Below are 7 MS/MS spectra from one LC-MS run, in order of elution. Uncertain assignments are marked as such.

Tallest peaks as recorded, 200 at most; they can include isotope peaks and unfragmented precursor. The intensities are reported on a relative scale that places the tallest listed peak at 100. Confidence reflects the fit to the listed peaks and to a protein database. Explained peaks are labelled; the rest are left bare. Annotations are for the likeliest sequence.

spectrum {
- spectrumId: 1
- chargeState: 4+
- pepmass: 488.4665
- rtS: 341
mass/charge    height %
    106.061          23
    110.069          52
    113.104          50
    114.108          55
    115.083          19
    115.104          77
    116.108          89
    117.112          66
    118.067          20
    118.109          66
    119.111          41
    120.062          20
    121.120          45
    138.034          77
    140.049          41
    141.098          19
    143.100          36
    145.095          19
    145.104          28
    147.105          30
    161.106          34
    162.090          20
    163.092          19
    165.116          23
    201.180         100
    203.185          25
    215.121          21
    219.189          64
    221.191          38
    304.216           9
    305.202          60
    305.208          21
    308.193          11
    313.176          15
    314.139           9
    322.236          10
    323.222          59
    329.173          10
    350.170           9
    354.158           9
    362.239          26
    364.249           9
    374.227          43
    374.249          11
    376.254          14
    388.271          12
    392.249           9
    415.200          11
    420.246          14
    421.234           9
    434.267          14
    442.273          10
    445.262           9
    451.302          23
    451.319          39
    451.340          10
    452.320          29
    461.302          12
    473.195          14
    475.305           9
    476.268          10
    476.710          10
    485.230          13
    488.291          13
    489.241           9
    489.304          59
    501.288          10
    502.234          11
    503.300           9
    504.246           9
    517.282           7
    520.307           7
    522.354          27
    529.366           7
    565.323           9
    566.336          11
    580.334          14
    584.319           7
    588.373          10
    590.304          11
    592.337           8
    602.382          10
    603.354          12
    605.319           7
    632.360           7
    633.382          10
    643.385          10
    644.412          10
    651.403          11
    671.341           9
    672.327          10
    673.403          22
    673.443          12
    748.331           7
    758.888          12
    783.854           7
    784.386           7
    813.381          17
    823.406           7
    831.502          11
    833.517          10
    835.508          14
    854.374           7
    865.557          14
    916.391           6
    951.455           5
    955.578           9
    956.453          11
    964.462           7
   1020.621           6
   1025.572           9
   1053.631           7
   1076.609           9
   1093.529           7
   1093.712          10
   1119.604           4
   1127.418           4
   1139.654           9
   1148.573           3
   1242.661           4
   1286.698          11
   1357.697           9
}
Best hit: no reliable match

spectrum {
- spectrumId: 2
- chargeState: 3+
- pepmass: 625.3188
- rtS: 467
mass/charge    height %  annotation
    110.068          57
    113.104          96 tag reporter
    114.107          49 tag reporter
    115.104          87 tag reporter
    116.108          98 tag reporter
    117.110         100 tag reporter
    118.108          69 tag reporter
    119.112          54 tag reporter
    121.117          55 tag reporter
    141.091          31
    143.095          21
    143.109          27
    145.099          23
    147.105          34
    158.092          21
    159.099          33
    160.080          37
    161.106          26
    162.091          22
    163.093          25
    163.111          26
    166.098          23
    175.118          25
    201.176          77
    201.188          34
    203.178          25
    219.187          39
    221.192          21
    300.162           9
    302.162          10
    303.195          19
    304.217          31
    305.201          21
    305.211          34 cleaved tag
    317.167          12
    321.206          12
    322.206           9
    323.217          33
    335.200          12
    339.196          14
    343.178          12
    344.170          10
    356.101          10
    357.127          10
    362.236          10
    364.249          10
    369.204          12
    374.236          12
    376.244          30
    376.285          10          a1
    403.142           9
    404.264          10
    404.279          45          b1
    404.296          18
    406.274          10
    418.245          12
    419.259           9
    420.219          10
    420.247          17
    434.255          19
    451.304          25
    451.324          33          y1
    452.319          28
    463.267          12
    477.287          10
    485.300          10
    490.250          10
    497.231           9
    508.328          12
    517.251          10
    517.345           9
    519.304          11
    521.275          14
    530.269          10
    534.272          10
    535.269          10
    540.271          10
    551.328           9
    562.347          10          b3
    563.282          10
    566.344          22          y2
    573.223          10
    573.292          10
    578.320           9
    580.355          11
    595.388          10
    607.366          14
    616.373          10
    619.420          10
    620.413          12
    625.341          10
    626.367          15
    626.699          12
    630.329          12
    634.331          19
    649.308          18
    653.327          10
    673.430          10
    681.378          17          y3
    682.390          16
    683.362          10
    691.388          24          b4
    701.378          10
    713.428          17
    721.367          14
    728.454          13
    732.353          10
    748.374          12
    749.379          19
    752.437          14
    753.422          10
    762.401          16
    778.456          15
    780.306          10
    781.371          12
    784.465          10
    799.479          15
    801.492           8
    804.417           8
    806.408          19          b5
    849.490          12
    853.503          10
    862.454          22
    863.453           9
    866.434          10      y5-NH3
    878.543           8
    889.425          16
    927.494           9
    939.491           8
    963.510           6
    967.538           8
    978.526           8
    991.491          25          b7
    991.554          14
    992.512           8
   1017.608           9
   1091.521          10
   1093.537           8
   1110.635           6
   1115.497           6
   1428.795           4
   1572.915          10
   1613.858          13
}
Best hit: (itraq8)-VTGEDGQMADDK(itraq8)
Reliability: 80%

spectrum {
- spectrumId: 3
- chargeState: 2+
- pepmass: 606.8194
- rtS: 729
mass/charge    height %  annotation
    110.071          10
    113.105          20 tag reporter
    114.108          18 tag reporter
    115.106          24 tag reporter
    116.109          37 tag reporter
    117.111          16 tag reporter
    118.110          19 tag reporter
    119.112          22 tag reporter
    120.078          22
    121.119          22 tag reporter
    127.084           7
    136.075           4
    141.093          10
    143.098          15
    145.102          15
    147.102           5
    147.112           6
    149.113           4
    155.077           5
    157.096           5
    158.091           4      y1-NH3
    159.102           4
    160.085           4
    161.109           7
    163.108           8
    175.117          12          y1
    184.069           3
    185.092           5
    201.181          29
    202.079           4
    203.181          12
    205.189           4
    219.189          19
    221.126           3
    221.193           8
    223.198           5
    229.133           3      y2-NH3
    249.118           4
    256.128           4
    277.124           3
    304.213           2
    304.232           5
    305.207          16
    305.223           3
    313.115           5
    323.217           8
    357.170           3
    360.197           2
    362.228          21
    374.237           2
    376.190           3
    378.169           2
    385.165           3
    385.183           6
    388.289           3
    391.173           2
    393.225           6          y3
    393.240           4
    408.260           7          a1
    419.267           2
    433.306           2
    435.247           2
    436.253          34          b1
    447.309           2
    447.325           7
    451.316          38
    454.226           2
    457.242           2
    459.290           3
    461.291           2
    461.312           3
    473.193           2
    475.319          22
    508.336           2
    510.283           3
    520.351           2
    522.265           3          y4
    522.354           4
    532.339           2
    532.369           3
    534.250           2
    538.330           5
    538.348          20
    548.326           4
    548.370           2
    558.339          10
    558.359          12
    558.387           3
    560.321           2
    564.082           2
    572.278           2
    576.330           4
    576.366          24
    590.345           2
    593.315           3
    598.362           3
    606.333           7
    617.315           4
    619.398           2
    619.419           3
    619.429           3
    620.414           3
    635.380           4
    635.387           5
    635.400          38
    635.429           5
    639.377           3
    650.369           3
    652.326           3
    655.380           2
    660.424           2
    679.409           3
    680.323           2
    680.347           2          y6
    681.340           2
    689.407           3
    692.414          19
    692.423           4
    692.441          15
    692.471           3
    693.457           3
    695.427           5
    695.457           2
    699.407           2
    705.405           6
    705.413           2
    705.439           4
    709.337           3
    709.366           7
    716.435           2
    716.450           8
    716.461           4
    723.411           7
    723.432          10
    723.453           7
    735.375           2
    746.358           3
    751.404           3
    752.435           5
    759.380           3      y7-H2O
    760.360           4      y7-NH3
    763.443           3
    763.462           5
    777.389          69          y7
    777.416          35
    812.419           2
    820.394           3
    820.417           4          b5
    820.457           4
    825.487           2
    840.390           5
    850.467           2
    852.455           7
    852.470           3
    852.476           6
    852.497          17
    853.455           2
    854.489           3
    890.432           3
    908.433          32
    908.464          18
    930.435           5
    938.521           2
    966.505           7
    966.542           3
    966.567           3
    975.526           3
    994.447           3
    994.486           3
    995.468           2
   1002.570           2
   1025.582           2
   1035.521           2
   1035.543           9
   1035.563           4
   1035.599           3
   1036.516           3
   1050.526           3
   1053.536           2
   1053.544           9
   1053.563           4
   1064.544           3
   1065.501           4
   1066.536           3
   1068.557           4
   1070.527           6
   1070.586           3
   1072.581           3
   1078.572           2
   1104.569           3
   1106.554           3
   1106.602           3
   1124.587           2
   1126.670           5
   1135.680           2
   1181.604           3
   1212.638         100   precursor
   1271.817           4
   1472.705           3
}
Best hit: (itraq8)-MPSAEFAR
Reliability: 65%

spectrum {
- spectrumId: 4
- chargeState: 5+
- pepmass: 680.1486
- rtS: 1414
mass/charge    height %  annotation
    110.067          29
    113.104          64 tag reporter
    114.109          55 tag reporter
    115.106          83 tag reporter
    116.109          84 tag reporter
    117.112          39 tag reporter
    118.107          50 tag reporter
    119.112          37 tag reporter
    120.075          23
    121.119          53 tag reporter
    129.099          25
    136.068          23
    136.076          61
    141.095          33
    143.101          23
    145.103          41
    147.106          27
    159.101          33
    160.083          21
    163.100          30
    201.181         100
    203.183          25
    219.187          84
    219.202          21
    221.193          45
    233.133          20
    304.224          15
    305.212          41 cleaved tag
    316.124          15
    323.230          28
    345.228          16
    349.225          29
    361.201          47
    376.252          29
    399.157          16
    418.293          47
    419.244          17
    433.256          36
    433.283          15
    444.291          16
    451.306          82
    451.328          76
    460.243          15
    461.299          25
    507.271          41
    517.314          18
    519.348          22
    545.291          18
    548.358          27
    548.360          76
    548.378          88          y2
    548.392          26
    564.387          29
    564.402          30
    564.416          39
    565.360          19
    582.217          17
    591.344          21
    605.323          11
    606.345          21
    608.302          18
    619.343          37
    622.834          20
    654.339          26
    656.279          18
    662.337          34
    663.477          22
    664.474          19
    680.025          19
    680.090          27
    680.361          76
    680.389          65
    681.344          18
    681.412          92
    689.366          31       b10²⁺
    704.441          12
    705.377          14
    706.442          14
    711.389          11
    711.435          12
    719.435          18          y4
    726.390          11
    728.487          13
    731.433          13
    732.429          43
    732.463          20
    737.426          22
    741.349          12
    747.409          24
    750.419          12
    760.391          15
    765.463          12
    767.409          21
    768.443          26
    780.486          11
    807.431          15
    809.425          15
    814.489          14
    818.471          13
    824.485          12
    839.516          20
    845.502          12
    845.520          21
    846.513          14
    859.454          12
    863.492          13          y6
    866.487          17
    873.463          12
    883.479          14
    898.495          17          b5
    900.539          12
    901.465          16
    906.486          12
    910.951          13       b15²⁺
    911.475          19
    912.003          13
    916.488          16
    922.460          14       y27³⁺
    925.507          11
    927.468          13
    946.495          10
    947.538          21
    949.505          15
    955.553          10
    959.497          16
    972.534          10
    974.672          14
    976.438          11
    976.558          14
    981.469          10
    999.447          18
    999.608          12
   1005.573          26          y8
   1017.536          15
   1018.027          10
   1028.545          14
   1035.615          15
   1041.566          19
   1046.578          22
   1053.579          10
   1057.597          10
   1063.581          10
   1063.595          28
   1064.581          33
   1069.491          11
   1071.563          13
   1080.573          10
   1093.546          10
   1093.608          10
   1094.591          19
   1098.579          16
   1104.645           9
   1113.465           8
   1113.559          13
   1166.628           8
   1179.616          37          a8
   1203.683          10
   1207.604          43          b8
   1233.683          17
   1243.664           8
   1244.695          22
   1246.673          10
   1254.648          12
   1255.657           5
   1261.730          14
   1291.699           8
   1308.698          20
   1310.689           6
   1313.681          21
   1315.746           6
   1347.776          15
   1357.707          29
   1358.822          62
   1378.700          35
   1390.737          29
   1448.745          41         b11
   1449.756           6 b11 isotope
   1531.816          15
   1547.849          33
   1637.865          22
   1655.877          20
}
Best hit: (itraq8)-DIVHEGDHVAAVSEGVGGMGVAAAGSGNPK(itraq8)
Reliability: 60%

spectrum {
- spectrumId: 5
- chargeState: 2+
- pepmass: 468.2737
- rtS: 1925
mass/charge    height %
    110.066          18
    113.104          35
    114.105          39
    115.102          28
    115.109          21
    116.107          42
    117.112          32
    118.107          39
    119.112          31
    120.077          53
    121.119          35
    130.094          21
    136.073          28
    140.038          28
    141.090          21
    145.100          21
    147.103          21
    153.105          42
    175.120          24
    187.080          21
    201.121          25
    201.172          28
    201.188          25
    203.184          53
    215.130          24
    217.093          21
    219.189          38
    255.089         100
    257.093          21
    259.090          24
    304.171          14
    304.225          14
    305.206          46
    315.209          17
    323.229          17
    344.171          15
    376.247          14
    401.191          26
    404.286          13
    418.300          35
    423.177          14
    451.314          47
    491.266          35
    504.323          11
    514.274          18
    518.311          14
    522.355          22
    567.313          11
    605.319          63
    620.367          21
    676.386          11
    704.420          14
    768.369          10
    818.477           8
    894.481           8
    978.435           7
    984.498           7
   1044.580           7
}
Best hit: unassigned

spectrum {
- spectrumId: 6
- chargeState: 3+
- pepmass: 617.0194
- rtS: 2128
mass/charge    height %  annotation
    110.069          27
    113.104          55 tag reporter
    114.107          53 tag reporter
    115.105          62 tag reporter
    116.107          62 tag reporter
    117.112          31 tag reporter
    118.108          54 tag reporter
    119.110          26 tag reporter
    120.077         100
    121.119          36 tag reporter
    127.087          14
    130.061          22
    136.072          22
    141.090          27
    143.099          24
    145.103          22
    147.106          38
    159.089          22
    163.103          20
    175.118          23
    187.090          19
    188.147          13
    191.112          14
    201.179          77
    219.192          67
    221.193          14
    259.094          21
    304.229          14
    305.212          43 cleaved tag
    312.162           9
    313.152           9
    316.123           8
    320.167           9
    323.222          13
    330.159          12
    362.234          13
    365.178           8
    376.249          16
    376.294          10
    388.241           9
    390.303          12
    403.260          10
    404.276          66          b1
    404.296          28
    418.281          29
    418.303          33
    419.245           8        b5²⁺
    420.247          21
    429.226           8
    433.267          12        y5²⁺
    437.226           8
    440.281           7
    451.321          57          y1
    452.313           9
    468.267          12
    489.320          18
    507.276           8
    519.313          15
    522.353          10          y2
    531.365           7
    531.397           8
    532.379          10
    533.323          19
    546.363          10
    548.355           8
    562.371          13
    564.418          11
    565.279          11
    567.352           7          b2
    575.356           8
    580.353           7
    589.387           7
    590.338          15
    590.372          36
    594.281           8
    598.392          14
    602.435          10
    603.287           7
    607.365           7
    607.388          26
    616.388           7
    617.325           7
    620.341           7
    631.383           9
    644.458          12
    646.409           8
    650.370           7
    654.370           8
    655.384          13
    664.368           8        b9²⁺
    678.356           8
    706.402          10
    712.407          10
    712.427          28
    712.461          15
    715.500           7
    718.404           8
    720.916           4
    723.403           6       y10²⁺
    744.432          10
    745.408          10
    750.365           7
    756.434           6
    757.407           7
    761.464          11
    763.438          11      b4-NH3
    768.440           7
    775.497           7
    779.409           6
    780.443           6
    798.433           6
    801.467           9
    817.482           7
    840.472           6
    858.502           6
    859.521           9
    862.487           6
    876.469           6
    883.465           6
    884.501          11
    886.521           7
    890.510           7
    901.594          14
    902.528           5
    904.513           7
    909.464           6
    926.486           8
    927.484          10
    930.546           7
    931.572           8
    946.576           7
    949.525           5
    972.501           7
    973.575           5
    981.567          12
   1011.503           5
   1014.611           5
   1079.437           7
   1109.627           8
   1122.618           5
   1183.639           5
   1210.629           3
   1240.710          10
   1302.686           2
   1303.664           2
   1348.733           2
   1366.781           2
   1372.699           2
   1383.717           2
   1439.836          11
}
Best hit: (itraq8)-VYRGGFVPM(ox)AK(itraq8)
Reliability: 30%

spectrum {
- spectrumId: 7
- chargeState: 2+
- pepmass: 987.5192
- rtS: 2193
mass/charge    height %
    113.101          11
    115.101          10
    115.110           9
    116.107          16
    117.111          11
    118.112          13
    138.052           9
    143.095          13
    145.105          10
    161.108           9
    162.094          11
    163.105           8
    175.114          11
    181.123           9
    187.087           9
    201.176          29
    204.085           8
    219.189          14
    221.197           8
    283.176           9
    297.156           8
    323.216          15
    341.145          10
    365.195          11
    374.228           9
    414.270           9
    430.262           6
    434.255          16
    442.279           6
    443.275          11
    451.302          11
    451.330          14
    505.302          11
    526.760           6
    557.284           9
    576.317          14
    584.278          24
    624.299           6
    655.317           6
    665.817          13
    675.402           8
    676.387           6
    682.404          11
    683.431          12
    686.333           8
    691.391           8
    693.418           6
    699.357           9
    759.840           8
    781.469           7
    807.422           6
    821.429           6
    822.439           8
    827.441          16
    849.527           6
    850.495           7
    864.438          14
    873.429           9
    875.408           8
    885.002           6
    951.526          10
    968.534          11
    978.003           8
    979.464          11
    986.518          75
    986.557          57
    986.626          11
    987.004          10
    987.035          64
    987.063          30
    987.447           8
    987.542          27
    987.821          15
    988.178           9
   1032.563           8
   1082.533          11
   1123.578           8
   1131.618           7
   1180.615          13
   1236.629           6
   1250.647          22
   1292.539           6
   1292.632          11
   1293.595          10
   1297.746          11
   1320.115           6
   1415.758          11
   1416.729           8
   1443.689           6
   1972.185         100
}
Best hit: unassigned

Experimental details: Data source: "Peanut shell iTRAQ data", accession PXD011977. Organism(s): Arachis hypogaea. Proteins were cut into peptides with trypsin. Which instrument? TripleTOF 5600.